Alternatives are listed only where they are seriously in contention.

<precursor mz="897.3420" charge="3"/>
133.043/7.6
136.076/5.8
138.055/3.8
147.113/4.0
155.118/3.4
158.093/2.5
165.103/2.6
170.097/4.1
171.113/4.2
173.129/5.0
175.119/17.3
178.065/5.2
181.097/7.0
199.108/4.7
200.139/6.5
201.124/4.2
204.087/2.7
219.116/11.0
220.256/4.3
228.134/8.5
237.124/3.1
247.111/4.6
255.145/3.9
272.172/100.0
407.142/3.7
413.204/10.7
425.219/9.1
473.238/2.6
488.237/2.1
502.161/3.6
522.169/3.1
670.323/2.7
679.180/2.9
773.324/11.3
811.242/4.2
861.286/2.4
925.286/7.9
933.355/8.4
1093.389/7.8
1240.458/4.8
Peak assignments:
175.12,y1
272.17,y2
773.32,y6
933.36,y7
1093.39,y8
1240.46,y9
247.11,b2
407.14,b3
522.17,b4
811.24,b6
925.29,b7
158.09,y1-NH3
255.15,y2-NH3
861.29,b7-CH4SO
219.12,a2
171.11,PT-CO internal
173.13,TV-CO internal
181.10,PT-H2O internal
199.11,PT internal
201.12,TV internal
413.20,PTVD internal
502.16,PEC(+57.02)D internal
133.04,immonium C(cam)
Leading candidate: M(+15.99)VC(+57.02)DC(+57.02)ENPTVDLFC(+57.02)C(+57.02)PEC(+57.02)DPR, 0.99
PTMs: oxidation on M1, carbamidomethylation on C3, carbamidomethylation on C5, carbamidomethylation on C14, carbamidomethylation on C15 and carbamidomethylation on C18 | Formula: C106H164N30O40S6 | Theoretical neutral mass: 2689.0045 Da | Mass error: -0.1 ppm | Share of listed intensity explained: 77% | Species: Equus caballus | Residues the ladder does not order: M1-V2, C5-E6, P8-L12, P16-D19

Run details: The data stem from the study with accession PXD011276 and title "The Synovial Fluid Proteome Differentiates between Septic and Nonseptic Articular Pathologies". Organism(s): Equus caballus. The study profiles the equine synovial fluid proteome to find protein markers that separate septic from non-septic joint disease, and osteoarthritis from osteochondrosis. Synovial fluid from clinically diagnosed horses and from healthy abattoir joints was compared by label-free quantitative proteomics. The runs here cover the healthy, osteoarthritis and osteochondrosis groups. Sample details: material: synovial fluid; health: osteochondrosis; extract: ProteoMiner low-abundance protein enrichment, on-bead tryptic digest. The proteins were cleaved with trypsin. Instrument for these spectra: Q Exactive.